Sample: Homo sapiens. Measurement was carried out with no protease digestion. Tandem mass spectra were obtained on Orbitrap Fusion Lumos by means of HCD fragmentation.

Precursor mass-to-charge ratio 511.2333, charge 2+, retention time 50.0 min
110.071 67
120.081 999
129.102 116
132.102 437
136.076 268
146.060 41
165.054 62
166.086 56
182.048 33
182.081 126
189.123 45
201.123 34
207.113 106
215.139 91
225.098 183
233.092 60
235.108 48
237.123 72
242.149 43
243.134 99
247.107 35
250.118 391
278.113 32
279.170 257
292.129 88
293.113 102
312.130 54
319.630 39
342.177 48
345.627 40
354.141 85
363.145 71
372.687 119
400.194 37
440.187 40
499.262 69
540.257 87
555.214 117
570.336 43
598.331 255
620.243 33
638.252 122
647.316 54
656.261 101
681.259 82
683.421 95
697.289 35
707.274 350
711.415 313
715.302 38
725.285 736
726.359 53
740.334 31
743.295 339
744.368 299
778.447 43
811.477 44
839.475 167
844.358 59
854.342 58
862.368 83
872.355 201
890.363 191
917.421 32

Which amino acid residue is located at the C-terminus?
Leucine or isoleucine [L/I].

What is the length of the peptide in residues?
It has 9 residues.

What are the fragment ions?
120.081 (imm F) | 725.285 (b7-H2O) | 132.102 (y1) | 743.295 (b7) | 279.170 (y2) | 872.355 (b8-H2O) | 890.363 (b8) | 225.098 (b2) | 638.252 (b6-H2O) | 555.214 (b5) | 207.113 (internal SF-CO) | 656.261 (b6) | 862.368 (a8) | 363.145 (b7-H2O²⁺) | 110.071 (imm H) | 312.130 (b3) | 235.108 (internal SF) | 440.187 (b4) | 319.630 (b6-H2O²⁺) | 715.302 (a7) | 278.113 (b5²⁺)

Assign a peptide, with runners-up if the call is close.
1. SHSQDTSFL 0.99

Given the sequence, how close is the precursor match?
We calculate m/z 511.2329, so the error is +0.8 ppm.

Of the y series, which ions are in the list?
y1 and y2.

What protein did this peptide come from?
Complement component C8 alpha chain (C8A, P07357), residues 268 to 276.